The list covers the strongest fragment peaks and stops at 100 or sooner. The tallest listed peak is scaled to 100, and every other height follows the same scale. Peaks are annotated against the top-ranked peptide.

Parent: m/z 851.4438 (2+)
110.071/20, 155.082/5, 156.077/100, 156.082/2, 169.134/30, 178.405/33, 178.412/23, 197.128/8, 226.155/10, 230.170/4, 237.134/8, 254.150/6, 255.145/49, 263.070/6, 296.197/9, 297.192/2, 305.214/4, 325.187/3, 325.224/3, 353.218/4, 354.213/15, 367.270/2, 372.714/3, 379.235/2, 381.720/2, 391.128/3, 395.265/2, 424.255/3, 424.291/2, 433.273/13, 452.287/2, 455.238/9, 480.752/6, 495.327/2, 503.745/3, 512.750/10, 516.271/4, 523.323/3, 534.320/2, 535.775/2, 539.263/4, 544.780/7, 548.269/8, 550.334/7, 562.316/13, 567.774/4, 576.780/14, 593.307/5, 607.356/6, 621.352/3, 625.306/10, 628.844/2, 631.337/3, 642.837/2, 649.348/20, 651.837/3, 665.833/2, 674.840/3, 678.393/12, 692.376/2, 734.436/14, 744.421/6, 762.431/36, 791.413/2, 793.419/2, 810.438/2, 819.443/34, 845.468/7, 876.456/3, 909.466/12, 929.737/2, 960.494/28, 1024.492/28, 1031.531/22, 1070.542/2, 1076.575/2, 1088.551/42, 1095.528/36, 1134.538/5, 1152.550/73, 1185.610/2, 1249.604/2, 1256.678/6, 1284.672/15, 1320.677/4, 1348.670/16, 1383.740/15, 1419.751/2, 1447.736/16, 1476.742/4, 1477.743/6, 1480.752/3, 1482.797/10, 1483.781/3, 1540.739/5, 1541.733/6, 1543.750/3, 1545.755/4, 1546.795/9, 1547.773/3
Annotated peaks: y1 = 156.08, y2 = 255.15, y3 = 354.21, y5 = 550.33, y6 = 607.36, y7 = 678.39, y8 = 793.42, b1 = 433.27, b2 = 562.32, b3 = 649.35, b4 = 762.43, b5 = 909.47, b6 = 1024.49, b7 = 1095.53, b8 = 1152.55, b9 = 1249.60, b10 = 1348.67, b11 = 1447.74, y2-H2O = 237.13, y9-CH4SO = 876.46, y11-CH4SO = 1076.58, b3-H2O = 631.34, b4-H2O = 744.42, b5-CH4SO = 845.47, b6-CH4SO = 960.49, b7-CH4SO = 1031.53, b8-CH4SO = 1088.55, b8-H2O = 1134.54, b9-CH4SO = 1185.61, b10-CH4SO = 1284.67, b11-CH4SO = 1383.74, a2 = 534.32, a3 = 621.35, a4 = 734.44, a10 = 1320.68, a11 = 1419.75, parent-CH4SO(2+) = 819.44, int(GP) = 155.08, int(PV-CO) = 169.13, int(PV) = 197.13, int(GPV) = 254.15, int(M[+15.9949]D) = 263.07, int(PVV) = 296.20, int(AGPV) = 325.19, int(GPVV) = 353.22, int(M[+15.9949]DAG) = 391.13, int(PVVV) = 395.27, imm H = 110.07, tag ion = 305.21
Suggested sequence: [+304.2071]-QESIM[+15.9949]DAGPVVVH
Match confidence: 99%
Competing matches: none found
Modified residues: a TMTpro tag on the N-terminus and oxidation on M5
Elemental formula: C67[13C]7H121N17[15N]2O24S
Precursor mass error: +0.1 ppm
Backbone bonds with an ion: 12 of 12
Species: Homo sapiens

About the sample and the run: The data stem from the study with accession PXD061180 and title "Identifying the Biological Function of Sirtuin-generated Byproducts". This one is from Homo sapiens. HCT116 NP-40 lysates treated 30 min with 1 mM metabolite or water, heated 48-58 °C, soluble fraction pooled, SP3 trypsin/LysC digestion, TMTpro labelling, basic RP fractionation (12 fractions), nanoLC-MS/MS on Orbitrap Fusion Lumos, HCD MS2. Experimental condition: strain: HCT116; material: cell lysate; extract: soluble fraction after 48-58 °C heat gradient; multiplexed treatments: water control, O-acetyl-ADP-ribose, ADP-ribose, nicotinamide, NAD, AMP (1 mM each). Peptides were produced with trypsin as the protease. Recorded with HCD fragmentation (instrument: Orbitrap Fusion Lumos).